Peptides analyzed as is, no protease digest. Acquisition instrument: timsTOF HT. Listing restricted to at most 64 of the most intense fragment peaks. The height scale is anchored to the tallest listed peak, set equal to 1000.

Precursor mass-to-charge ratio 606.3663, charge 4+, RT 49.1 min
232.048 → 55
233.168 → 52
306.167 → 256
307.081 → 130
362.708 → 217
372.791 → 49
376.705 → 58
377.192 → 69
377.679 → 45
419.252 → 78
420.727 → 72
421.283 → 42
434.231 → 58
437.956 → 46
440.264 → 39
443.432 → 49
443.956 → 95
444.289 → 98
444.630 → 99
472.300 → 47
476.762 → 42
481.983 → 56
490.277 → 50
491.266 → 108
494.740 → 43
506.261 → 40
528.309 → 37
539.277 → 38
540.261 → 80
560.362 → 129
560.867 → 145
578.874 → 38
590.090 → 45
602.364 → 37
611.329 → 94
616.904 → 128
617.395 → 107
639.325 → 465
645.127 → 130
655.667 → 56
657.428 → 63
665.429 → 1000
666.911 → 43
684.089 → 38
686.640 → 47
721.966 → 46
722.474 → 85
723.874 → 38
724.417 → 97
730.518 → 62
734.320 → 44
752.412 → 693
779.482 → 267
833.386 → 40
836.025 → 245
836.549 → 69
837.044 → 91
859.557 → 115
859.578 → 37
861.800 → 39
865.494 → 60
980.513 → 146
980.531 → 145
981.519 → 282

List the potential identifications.
GYRYVILDIPLLFETKKLLK
Confidence: 99%

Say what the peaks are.
b6++ 376.705, b3 377.192, y7-H2O++ 421.283, y11+++ 443.956, y11+++ isotope 444.289, internal FETK 506.261, b4 540.261, y9++ 560.362, y9++ isotope 560.867, a5 611.329, y10++ 616.904, b5 639.325, y11++ 665.429, y12++ 721.966, a6 724.417, y6 730.518, b6 752.412, y13++ 779.482, y14++ 836.025, y7 859.557, b7 865.494, b8 980.513

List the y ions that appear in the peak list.
y6, y7, y9, y10, y11, y12, y13 and y14.

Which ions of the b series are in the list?
b3, b4, b5, b6, b7 and b8.

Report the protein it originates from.
Dephospho-CoA kinase domain-containing protein (Dcakd, Q8BHC4), residues 106 to 125.